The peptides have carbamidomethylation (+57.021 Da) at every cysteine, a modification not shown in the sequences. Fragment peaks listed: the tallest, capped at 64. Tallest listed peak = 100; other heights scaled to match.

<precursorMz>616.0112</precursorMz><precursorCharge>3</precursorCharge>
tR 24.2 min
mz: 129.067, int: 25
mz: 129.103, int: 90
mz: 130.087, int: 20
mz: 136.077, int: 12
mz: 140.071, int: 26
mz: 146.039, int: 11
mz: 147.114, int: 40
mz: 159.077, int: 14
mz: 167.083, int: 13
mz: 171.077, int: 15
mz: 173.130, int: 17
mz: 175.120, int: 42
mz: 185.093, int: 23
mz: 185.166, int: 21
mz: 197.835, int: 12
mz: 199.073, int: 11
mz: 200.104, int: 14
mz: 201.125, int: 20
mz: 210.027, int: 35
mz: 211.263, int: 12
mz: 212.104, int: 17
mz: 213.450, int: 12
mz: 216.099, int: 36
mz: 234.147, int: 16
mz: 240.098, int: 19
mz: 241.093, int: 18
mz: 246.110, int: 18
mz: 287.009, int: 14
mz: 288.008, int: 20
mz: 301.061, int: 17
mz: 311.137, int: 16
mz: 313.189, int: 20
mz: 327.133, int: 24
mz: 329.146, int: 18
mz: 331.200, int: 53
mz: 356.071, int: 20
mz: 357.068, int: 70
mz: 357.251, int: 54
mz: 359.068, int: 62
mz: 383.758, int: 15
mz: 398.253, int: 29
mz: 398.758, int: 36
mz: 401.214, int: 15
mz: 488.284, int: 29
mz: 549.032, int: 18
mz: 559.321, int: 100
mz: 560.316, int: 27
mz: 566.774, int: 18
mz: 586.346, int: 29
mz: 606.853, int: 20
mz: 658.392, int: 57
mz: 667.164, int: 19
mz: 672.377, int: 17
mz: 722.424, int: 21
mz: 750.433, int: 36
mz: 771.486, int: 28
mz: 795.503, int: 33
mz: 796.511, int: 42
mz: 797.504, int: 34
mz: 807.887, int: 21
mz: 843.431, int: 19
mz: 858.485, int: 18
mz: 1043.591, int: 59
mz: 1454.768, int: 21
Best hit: SGTTGVATKGGGTLVAEAIR
Reliability: firm
Formula: C77H136N24O28
Matched intensity: 27%
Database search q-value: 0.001
From protein: Nucleoprotein (NP, Q9WD60)
Observed mass: 1845.012 Da
Residues whose order the peaks leave open: S1-T3, G5-T8, G10-T13, E17-I19
Peak assignments:
559.32: y5
1043.59: y11
658.39: y6
175.12: y1
750.43: y16 2+
216.10: int(GGT)
586.35: y12 2+
488.28: y4
771.49: y7
843.43: b10-NH3
329.15: b4-H2O
246.11: b3

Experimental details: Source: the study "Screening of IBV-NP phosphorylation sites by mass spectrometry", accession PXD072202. The study's record names Influenza B virus and Influenza B virus (B/Yamanashi/61/2008). Conditions of this sample: strain: B/Yamanashi/61/2008; extract: in-gel tryptic digest. Proteolytic enzyme: trypsin. Acquisition was done on Q Exactive.